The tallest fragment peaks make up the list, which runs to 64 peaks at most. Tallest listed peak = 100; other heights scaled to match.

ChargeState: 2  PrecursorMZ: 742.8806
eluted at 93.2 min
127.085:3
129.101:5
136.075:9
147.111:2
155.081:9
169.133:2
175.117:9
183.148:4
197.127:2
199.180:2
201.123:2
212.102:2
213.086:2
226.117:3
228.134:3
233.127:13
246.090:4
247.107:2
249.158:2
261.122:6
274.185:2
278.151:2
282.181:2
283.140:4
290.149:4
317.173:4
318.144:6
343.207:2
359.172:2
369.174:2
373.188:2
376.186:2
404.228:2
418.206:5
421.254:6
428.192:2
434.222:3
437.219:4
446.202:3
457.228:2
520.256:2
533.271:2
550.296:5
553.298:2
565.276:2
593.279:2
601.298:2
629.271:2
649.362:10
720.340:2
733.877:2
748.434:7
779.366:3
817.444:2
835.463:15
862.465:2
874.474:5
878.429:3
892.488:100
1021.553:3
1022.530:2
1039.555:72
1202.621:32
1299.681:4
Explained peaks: 127.085 GP-CO internal | 136.075 imm. Y | 155.081 GP internal | 175.117 y1 | 226.117 AGP internal | 233.127 PY-CO internal | 261.122 PY internal | 274.185 y2 | 283.140 b4 | 318.144 GPY internal | 376.186 VEF internal | 404.228 y3-NH3 | 418.206 a5 | 421.254 y3 | 428.192 b5-H2O | 446.202 b5 | 533.271 y4-NH3 | 550.296 y4 | 565.276 a6 | 593.279 b6 | 649.362 y5 | 733.877 parent-H2O(2+) | 748.434 y6 | 817.444 y7-H2O | 835.463 y7 | 874.474 y8-H2O | 892.488 y8 | 1021.553 y9-H2O | 1022.530 y9-NH3 | 1039.555 y9 | 1202.621 y10 | 1299.681 y11
ID: GAGPYFGSVVEFVR (99%)
Elemental formula: C70H101N17O19; Explained intensity: 82%; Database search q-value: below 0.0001; Source protein: Beta-glucuronidase (g.39279, A0A1B6FKQ2); Protein positions: 478-491; Measured neutral mass: 1483.747 Da; Order not shown by the fragments: G1-G3

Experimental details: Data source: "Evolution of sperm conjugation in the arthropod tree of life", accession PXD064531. Digestion protease: trypsin. Measured on Orbitrap Fusion Lumos.